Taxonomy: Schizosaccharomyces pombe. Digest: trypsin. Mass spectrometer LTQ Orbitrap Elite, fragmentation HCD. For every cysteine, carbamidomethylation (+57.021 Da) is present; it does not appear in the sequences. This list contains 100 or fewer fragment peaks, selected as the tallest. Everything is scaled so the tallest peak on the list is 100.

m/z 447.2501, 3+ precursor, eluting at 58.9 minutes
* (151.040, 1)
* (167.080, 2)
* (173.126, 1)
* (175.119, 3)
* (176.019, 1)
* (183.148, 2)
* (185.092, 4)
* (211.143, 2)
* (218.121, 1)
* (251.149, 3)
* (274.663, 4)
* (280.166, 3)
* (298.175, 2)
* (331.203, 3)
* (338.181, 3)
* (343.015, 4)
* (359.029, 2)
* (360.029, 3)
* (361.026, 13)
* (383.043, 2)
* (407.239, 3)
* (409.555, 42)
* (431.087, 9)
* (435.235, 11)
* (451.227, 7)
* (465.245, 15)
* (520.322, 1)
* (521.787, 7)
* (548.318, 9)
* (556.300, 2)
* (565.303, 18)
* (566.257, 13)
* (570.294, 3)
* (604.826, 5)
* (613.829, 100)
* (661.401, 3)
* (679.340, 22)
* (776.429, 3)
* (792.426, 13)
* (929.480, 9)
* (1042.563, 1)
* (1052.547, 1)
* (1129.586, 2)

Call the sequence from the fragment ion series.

The neutral mass is 1338.728 Da for the 3+ precursor at m/z 447.2501.

y ladder from the C-terminus, baseline water + proton = 19.018:
y1 175.119: +156.101 = R
y3 451.227: +276.108 = a gap that fits E + F (order open)
y4 566.257: +115.030 = D
y5 679.340: +113.083 = L/I
y6 792.426: +113.086 = L/I
y7 929.480: +137.054 = H
y8 1042.563: +113.083 = L/I
y9 1129.586: +87.023 = S
Last y -> MH+ (whole peptide): 210.15 = a gap that fits L/I + P (order open)

b ladder as read from the N-terminus, with a proton (1.007) as the base:
b2 211.143: +210.136 = a gap that fits L/I + P (order open)
b3 298.175: +87.032 = S
b5 548.318: +250.143 = a gap that fits H + L/I (order open)
b6 661.401: +113.083 = L/I

From these steps alone: [210.136 Da]SLHLLD[276.108 Da]R. Each L may be isoleucine.

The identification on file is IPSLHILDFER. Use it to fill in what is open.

- IP: calculated 210.137, observed 210.136
- FE: calculated 276.111, observed 276.108
Calculated mass 1338.730 Da; observed 1338.728 Da.

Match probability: 99%
Ions assigned:
  167.08 internal-PS-H2O
  175.12 y1
  183.15 a2
  185.09 internal-PS
  211.14 b2
  251.15 internal-LH
  274.66 b5²⁺
  280.17 b3-H2O
  298.18 b3
  331.20 b6²⁺
  338.18 internal-SLH
  409.56 y10³⁺
  435.24 internal-PSLH
  451.23 y3
  465.25 y7²⁺
  520.32 a5
  521.79 y8²⁺
  548.32 b5
  556.30 y9-H2O²⁺
  565.30 y9²⁺
  566.26 y4
  604.83 y10-H2O²⁺
  613.83 y10²⁺
  661.40 b6
  679.34 y5
  792.43 y6
  929.48 y7
  1042.56 y8
  1129.59 y9